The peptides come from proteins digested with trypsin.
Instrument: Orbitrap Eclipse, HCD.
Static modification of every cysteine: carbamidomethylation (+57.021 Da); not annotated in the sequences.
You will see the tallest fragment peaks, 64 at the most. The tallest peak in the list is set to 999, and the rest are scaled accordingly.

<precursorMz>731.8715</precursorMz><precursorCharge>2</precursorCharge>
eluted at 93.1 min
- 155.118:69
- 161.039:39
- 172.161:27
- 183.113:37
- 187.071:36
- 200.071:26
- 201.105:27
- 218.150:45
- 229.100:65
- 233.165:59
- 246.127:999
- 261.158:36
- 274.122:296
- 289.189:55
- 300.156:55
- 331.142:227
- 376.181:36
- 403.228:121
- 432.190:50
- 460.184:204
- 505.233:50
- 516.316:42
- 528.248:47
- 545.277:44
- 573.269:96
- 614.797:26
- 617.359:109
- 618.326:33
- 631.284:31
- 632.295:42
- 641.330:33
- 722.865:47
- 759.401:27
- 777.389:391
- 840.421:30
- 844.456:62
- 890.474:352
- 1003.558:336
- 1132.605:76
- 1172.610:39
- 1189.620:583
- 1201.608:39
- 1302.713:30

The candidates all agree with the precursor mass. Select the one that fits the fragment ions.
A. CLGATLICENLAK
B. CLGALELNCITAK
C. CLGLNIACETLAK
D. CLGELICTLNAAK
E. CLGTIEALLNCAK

Chosen: D (CLGELICTLNAAK).

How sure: 99%
Interpreted peaks:
- int GE, 187.07
- y2, 218.15
- a2, 246.13
- b2, 274.12
- y3, 289.19
- int LGE, 300.16
- b3, 331.14
- y4, 403.23
- a4, 432.19
- b4, 460.18
- y5, 516.32
- a5, 545.28
- b5, 573.27
- y6, 617.36
- prec-18(2+), 722.87
- y7, 777.39
- y8, 890.47
- y9, 1003.56
- y10, 1132.61
- y11, 1189.62
- y12, 1302.71